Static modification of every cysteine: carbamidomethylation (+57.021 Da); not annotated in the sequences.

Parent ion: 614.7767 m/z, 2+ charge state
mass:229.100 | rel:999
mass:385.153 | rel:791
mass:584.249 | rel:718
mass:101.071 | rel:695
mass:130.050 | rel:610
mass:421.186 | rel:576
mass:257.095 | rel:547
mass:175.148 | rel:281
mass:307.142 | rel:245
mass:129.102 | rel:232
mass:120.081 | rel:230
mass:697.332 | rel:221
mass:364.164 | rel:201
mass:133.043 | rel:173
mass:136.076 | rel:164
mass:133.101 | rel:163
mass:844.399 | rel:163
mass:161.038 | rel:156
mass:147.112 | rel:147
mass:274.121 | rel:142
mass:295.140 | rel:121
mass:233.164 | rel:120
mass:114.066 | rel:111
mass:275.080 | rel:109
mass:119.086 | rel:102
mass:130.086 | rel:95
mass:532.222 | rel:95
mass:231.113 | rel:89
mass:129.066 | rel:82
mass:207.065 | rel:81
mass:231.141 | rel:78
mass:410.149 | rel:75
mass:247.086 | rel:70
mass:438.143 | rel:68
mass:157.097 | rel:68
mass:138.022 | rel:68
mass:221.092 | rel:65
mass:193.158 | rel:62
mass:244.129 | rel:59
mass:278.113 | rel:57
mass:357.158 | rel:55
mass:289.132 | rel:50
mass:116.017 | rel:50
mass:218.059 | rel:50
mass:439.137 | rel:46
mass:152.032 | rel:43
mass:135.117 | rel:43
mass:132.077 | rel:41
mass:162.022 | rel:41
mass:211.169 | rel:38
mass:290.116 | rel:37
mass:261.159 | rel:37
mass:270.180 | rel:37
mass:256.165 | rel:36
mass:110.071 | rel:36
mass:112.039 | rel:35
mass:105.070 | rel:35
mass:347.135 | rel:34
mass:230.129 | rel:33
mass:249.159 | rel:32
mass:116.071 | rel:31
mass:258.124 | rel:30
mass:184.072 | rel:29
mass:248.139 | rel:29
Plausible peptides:
* CIQ[Ammonia-loss]FIYGGCK, probability 75%
Peak annotations: 120.081 -> imm F; 129.102 -> y1-H2O; 130.086 -> y1-NH3; 133.043 -> a1; 136.076 -> imm Y; 147.112 -> y1; 218.059 -> internal-GC; 221.092 -> internal-YG; 233.164 -> internal-FI-CO; 261.159 -> internal-FI; 274.121 -> b2; 275.080 -> internal-GGC; 278.113 -> internal-YGG; 289.132 -> y2-H2O; 290.116 -> y2-NH3; 307.142 -> y2; 347.135 -> y3-NH3; 357.158 -> a3; 364.164 -> y3; 385.153 -> b3; 421.186 -> y4; 438.143 -> internal-YGGC; 532.222 -> b4; 584.249 -> y5; 697.332 -> y6; 844.399 -> y7

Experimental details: Sampled organism(s): Rattus norvegicus. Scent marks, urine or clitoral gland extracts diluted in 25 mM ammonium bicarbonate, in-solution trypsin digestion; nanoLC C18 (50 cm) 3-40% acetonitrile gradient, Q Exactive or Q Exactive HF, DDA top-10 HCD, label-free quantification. Experimental condition: method: nanoLC-MS/MS, data-dependent acquisition, label-free. For digestion, trypsin was used.